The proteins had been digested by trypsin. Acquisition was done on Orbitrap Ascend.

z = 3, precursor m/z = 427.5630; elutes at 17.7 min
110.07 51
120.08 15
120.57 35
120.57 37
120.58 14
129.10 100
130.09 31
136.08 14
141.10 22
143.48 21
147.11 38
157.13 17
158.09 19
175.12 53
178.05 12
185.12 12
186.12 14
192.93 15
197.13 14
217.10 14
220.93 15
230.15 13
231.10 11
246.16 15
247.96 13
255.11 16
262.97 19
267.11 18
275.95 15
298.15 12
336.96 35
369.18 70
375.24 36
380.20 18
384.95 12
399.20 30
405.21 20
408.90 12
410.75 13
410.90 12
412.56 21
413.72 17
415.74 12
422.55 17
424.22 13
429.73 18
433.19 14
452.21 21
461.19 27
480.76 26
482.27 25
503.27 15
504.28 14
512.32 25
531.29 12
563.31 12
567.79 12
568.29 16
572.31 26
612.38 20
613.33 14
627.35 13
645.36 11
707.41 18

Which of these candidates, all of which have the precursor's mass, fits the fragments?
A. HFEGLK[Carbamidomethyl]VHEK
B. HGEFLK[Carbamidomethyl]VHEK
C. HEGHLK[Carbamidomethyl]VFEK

C: HEGHLK[Carbamidomethyl]VFEK. Matched ions (b and y): 4 for A, 4 for B and 11 for C.

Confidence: probable, 90%
Assignments:
110.07 → H immonium
120.08 → F immonium
129.10 → y1-H2O
130.09 → y1-NH3
147.11 → y1
231.10 → b4 2+
267.11 → b2
380.20 → b6 2+
405.21 → y3-H2O
410.75 → y6 2+
429.73 → b7 2+
433.19 → a4
461.19 → b4
503.27 → b8 2+
504.28 → y4-H2O
563.31 → y9-H2O 2+
567.79 → b9 2+
568.29 → b9 2+ isotope
572.31 → y9 2+
707.41 → y5